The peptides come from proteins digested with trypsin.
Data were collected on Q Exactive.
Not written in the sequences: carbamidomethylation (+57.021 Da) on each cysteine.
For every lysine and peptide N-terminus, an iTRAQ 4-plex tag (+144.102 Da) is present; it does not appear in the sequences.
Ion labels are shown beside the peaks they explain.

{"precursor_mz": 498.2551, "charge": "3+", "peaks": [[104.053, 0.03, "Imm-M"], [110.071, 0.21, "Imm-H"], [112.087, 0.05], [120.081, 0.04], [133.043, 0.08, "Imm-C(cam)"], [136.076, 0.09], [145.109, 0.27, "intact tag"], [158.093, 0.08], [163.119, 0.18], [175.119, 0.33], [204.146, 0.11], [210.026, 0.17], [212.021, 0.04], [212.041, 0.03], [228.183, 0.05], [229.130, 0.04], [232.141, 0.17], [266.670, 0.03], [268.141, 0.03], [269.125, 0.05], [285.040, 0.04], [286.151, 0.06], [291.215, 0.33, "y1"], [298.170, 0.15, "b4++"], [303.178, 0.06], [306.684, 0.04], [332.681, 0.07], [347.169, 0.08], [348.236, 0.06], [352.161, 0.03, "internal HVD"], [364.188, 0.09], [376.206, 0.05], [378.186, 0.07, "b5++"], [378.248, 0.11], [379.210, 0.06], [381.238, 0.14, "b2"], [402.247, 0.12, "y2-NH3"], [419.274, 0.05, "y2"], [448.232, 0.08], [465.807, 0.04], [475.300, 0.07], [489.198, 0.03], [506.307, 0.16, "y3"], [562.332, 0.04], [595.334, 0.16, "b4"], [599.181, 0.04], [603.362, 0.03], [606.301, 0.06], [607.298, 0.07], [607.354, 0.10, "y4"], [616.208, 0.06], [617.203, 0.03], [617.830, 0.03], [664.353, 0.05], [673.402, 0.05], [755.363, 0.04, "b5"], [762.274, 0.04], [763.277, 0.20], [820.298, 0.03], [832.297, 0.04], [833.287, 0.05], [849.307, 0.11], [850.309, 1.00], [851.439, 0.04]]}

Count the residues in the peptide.
Number of residues: 10.

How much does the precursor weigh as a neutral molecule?
Multiplying (m/z − 1.00728) by 3 gives a neutral mass of 1491.743 Da.

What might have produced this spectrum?
VHVDCMTSQK
Reliability: 0.99